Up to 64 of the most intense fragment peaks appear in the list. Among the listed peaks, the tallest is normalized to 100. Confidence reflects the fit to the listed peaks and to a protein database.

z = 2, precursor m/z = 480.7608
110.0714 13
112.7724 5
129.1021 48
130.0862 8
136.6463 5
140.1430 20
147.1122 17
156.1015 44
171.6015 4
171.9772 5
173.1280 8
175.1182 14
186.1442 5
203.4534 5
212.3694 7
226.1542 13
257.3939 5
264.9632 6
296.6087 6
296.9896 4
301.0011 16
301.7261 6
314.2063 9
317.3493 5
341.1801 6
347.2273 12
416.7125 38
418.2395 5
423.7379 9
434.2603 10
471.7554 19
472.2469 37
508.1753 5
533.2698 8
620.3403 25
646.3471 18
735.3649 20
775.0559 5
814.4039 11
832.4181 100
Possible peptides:
* KPDWSK[Lactyl]K | probable
Modifications: lactylation on K6
Molecular formula: C44H69N11O13
Monoisotopic mass: 959.5076 Da
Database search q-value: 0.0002
From protein: Troponin I (LOC113207274, A0A6J1SJN2)
Location: 193-199
Precursor neutral mass: 959.507 Da
Stretches of unproven order: none
Fragment annotation: y1-H2O+ 129.1021 | y1-NH3+ 130.0862 | y1+ 147.1122 | b2+ 226.1542 | b3+ 341.1801 | y2+ 347.2273 | y6++ 416.7125 | y3+ 434.2603 | precursor-H2O++ 471.7554 | precursor-NH3++ 472.2469 | y4+ 620.3403 | y5+ 735.3649 | b6+ 814.4039 | y6+ 832.4181

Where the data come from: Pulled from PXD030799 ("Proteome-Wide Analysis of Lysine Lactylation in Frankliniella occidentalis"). Species sampled: Frankliniella sp. BIOUG14947-G11. The protease used was trypsin. Fragmentation: HCD; instrument: Q Exactive HF.